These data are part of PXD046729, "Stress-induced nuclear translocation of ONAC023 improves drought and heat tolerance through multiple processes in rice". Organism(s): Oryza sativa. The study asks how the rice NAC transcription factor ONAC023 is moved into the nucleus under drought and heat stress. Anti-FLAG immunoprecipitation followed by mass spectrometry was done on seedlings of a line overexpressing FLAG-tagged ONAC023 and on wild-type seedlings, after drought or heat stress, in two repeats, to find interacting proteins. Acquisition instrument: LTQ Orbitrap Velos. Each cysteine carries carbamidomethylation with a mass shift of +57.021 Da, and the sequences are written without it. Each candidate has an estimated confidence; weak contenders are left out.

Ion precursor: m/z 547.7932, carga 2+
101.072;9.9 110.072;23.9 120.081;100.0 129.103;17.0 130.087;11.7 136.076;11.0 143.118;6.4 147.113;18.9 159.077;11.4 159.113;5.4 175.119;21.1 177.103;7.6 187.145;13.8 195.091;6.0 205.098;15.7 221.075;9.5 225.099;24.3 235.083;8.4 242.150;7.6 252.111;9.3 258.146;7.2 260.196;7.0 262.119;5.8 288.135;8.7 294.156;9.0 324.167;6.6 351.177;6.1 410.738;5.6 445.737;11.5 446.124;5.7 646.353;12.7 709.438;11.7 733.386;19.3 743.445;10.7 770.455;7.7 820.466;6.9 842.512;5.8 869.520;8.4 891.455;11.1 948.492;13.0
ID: KEKM[Oxidation]LSTGGK, 0.99
Modifications: oxidation on M4 | Elemental formula: C45H83N13O16S | Error: -7.6 ppm | Bond coverage: 5 of 9 | Observed mass: 1093.572 Da | Order taken from the database: K1-E2, K3-L5, T7-G8
Ion assignments: 129.103 y1-H2O, 130.087 y1-NH3, 147.113 y1, 258.146 b2, 646.353 b5, 733.386 b6, 891.455 b8, 948.492 b9